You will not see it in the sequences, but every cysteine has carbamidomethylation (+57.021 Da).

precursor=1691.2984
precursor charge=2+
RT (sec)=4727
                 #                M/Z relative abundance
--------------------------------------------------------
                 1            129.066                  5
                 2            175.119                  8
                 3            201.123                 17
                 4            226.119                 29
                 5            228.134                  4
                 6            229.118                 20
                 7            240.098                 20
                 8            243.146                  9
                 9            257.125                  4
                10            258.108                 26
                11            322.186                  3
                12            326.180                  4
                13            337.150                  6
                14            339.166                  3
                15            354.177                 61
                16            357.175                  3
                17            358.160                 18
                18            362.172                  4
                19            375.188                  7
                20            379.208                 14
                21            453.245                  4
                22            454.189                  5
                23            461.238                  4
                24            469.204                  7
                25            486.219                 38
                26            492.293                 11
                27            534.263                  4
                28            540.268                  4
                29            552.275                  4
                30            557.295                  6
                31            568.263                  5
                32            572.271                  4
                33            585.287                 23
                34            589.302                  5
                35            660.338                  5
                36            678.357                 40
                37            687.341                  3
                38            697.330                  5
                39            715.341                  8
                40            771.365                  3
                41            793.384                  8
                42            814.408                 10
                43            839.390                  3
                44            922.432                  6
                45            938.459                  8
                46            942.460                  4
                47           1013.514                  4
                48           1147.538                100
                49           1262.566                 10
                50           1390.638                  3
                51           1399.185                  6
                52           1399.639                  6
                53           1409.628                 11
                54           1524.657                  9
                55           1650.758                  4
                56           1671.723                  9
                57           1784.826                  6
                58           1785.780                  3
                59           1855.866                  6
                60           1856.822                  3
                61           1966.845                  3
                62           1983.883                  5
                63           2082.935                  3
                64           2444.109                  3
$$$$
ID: DIEQVPQQPTYVQALFDFDPQEDGELGFR 99%
Molecular formula: C152H221N37O51
Theoretical neutral mass: 3380.5837 Da
Bond coverage: 20 of 28
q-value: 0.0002
From protein: Growth factor receptor-bound protein 2 (GRB2, P62993)
Organism: Homo sapiens
Residues whose order the peaks leave open: D1-I2, P6-Q8, P9-V12, P20-Q21, G24-E25
Assigned peaks: [(1147.538, "y10"), (354.177, "internal PQQ"), (678.357, "y6"), (486.219, "b4"), (226.119, "internal PQ"), (258.108, "internal EQ"), (585.287, "b5"), (229.118, "b2"), (240.098, "internal EQ-H2O"), (358.160, "b3"), (201.123, "a2"), (379.208, "y3"), (492.293, "y4"), (1409.628, "y12"), (1262.566, "y11"), (1524.657, "y13"), (1671.723, "y14"), (175.119, "y1"), (793.384, "y7"), (938.459, "b8"), (715.341, "internal PQQPTY"), (1855.866, "y16"), (1784.826, "y15"), (922.432, "y8"), (557.295, "a5"), (660.338, "y6-H2O"), (589.302, "internal PTYVQ"), (568.263, "b5-NH3"), (1983.883, "y17"), (453.245, "internal QVPQ"), (362.172, "internal PTY"), (461.238, "internal PTYV"), (552.275, "internal PQQPT"), (228.134, "internal QV"), (257.125, "internal QQ"), (322.186, "y2"), (357.175, "internal EQV"), (1390.638, "y24-NH3++"), (339.166, "internal EQV-H2O")]

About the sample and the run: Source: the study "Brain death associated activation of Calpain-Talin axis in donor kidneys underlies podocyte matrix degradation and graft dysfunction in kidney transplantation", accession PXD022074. Sampled organism(s): Homo sapiens. Conditions of this sample: run type: fraction series; material: kidney cortex biopsy, pooled; fraction: gel slice 19. The digesting enzyme was trypsin. Spectrometer: Q Exactive HF.